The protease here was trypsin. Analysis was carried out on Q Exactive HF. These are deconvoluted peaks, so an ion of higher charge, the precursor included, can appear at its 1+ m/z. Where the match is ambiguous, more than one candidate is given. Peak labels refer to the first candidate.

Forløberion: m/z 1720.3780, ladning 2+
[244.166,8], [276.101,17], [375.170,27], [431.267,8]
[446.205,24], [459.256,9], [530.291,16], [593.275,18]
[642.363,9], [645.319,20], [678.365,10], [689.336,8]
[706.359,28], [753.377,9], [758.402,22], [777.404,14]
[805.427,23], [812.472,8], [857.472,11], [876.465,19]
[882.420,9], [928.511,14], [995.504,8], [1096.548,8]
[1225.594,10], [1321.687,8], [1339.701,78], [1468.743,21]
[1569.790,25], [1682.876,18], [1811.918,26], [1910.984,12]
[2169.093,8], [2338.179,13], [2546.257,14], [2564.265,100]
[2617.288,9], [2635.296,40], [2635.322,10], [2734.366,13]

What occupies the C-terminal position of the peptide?
K (lysine).

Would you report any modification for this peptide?
Yes. Reportable: oxidation on M1.

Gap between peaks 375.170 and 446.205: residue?
A difference of 71.035 is observed; it matches alanine (A), residue mass 71.037.

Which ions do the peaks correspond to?
244.166: y2 +PK, 459.256: y5 +GGT, 530.291: y6 +A, 645.319: y7 +D, 758.402: y8 +I, 857.472: y9 +V, 928.511: y10 +A, 1339.701: y13 +PWQ, 1468.743: y14 +E, 1569.790: y15 +T, 1682.876: y16 +L, 1811.918: y17 +E, 1910.984: y18 +V, 2338.179: y22, 2635.322: y25 +APE, 276.101: b2 +M(ox)Q, 375.170: b3 +V, 446.205: b4 +A, 593.275: b5 +F, 706.359: b6 +L, 805.427: b7 +V, 876.465: b8 +A, 1321.687: y13-H2O, 2546.257: y24-H2O, 642.363: b6-CH4SO, 689.336: b6-NH3, 678.365: a6, 431.267: int VAFL

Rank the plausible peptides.
M(ox)QVAFLVAPEGIEQVELTEPWQAVIDAGGTPK
Certainty: 0.99
Competing matches: none found